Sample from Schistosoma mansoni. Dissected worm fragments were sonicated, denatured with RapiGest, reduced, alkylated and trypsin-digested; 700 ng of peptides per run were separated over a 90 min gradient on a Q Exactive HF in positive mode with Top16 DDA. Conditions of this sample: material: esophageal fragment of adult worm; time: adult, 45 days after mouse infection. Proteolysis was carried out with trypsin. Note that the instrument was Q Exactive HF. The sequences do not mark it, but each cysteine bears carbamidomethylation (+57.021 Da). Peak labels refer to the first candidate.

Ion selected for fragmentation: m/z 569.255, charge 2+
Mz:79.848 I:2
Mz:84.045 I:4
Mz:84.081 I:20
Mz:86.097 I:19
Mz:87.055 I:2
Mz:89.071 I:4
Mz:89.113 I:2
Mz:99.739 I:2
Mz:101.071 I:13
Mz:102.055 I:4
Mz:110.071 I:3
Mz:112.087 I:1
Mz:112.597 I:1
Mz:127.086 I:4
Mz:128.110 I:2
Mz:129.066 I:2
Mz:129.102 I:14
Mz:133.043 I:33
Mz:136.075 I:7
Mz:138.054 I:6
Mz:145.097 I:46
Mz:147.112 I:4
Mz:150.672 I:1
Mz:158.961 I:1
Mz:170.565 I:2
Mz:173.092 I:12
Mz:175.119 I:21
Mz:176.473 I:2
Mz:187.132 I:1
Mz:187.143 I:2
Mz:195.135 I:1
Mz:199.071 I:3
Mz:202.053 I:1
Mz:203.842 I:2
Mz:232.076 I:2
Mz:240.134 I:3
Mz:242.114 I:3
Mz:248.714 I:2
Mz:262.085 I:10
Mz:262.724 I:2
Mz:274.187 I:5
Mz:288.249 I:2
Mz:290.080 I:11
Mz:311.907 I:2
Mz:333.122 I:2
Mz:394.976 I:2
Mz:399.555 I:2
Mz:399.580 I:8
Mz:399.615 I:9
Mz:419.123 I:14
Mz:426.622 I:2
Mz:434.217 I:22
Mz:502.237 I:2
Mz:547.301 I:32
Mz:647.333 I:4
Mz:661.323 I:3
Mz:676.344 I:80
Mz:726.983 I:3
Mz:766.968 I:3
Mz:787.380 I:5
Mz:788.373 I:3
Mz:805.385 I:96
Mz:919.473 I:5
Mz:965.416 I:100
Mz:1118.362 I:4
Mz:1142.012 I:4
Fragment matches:
* 175.119 = y1 +R
* 274.187 = y2 +V
* 434.217 = y3 +C
* 547.301 = y4 +L
* 676.344 = y5 +E
* 805.385 = y6 +E
* 965.416 = y7 +C
* 173.092 = b2 +TA
* 333.122 = b3 +C
* 787.380 = y6-H2O
* 145.097 = a2
* 232.076 = internal AC
* 262.085 = internal CE-CO
* 290.080 = internal CE
* 419.123 = internal CEE
* 84.045 = imm E-H2O
* 86.097 = imm L/I
* 102.055 = imm E
* 112.087 = imm R-NH3
* 133.043 = imm C(cam)
Peptide call: TACEELCVR
ID confidence: 99%
Mods: only the fixed ones; Calculated mass: 1136.4954 Da; Neutral mass: 1136.495 Da; Order taken from the database: T1-A2